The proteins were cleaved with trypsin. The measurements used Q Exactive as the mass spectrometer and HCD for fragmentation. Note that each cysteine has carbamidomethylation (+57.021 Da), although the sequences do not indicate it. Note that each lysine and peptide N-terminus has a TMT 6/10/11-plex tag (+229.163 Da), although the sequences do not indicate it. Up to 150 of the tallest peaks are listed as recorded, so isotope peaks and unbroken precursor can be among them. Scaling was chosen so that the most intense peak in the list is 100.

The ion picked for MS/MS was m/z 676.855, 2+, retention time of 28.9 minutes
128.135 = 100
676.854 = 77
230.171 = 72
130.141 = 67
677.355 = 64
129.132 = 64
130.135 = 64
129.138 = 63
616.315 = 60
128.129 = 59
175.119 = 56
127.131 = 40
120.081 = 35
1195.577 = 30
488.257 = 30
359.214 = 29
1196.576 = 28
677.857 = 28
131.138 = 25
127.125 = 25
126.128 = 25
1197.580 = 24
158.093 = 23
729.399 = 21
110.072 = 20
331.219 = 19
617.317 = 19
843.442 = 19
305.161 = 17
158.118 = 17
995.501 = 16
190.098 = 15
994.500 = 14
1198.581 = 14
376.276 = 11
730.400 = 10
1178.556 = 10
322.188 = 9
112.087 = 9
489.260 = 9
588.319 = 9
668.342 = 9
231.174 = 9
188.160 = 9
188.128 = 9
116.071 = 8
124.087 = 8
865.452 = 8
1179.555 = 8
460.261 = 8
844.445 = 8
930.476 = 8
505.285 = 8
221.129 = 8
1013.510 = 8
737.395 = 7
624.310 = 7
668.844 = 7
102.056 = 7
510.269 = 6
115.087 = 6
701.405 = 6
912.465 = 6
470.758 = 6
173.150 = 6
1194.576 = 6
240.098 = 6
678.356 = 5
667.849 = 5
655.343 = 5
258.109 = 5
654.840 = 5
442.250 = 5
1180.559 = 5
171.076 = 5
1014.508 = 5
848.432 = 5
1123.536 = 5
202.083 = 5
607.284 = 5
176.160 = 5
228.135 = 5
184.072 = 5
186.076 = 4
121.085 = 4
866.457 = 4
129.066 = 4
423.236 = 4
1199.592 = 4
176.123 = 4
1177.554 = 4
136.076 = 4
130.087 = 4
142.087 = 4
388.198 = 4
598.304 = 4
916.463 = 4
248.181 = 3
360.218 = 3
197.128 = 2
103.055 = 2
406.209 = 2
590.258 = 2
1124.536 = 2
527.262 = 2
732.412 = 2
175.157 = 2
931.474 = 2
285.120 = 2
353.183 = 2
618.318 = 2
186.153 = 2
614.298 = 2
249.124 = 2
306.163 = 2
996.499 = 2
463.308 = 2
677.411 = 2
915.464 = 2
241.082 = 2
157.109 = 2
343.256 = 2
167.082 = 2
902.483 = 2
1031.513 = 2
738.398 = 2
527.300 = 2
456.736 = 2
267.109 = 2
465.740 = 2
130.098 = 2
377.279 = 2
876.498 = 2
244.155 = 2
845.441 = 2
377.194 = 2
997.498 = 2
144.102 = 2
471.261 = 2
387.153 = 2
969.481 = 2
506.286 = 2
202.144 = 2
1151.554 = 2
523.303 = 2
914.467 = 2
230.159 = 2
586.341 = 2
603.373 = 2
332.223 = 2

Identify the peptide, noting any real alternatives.
EEQINSTFR (confident)

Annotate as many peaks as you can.
175.119 y1, 322.188 y2, 423.236 y3, 510.269 y4, 624.310 y5, 737.395 y6, 865.452 y7, 994.500 y8, 359.214 b1, 488.257 b2, 616.315 b3, 729.399 b4, 843.442 b5, 930.476 b6, 1031.513 b7, 157.109 y1-H2O, 158.093 y1-NH3, 305.161 y2-NH3, 406.209 y3-NH3, 607.284 y5-NH3, 848.432 y7-NH3, 598.304 b3-H2O, 912.465 b6-H2O, 1013.510 b7-H2O, 331.219 a1, 460.261 a2, 588.319 a3, 701.405 a4, 902.483 a6, 667.849 prec-H2O^2, 668.342 prec-NH3^2, 676.854 prec^2, 184.072 int. NS-H2O, 202.083 int. NS, 221.129 int. TF-CO, 228.135 int. IN, 240.098 int. EQ-H2O, 249.124 int. TF, 258.109 int. EQ, 102.056 immonium E, 112.087 immonium R-NH3, 120.081 immonium F, 230.171 whole tag, 126.128 reporter ion, 127.125 reporter ion, 127.131 reporter ion, 128.129 reporter ion, 128.135 reporter ion, 129.132 reporter ion, 129.138 reporter ion, 130.135 reporter ion, 130.141 reporter ion, 131.138 reporter ion, 121.085 immonium F+i, 176.123 y1+i, 231.174 whole tag+i, 306.163 y2-NH3+i, 332.223 a1+i, 360.218 b1+i, 489.260 b2+i, 617.317 b3+i, 618.318 b3+2i, 668.844 prec-NH3^2+i, 677.355 prec^2+i, 677.857 prec^2+2i, 678.356 prec^2+3i, 730.400 b4+i, 738.398 y6+i, 844.445 b5+i, 845.441 b5+2i, 866.457 y7+i, 931.474 b6+i, 995.501 y8+i, 996.499 y8+2i, 997.498 y8+3i, 1014.508 b7-H2O+i

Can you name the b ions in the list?
b1, b2, b3, b4, b5, b6 and b7.

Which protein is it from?
HC protein (HC, A0A0C6E3V3), residues 309 to 317.